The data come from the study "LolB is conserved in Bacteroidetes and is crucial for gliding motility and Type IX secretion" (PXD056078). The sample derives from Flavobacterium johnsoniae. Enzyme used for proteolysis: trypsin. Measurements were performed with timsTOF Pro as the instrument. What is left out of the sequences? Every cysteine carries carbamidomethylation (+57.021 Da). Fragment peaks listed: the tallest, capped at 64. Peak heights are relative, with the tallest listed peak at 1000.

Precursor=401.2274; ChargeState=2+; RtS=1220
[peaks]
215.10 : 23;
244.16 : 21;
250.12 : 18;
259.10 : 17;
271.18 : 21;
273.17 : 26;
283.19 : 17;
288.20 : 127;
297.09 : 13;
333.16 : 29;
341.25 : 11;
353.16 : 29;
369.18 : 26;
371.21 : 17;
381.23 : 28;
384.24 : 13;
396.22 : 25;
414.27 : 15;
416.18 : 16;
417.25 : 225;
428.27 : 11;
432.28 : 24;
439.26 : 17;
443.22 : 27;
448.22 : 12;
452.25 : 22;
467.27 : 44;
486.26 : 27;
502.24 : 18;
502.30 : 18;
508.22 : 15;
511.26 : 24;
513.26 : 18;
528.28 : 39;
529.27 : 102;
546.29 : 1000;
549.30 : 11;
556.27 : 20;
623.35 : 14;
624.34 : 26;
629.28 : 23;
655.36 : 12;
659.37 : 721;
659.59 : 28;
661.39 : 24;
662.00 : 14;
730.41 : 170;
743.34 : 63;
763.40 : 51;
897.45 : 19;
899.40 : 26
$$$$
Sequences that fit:
- AAIEELR, 0.99
Chemical formula: C34H60N10O12; Precursor error: +1.3 ppm; Matched intensity: 72%; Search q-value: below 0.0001; Protein match: Chaperone protein ClpB (clpB, A0A1J7CHJ3); Location: 136-142
Fragment assignments:
288.20,y2
417.25,y3
546.29,y4
659.37,y5
730.41,y6
271.18,y2-NH3
528.28,y4-H2O
529.27,y4-NH3
443.22,internal AIEE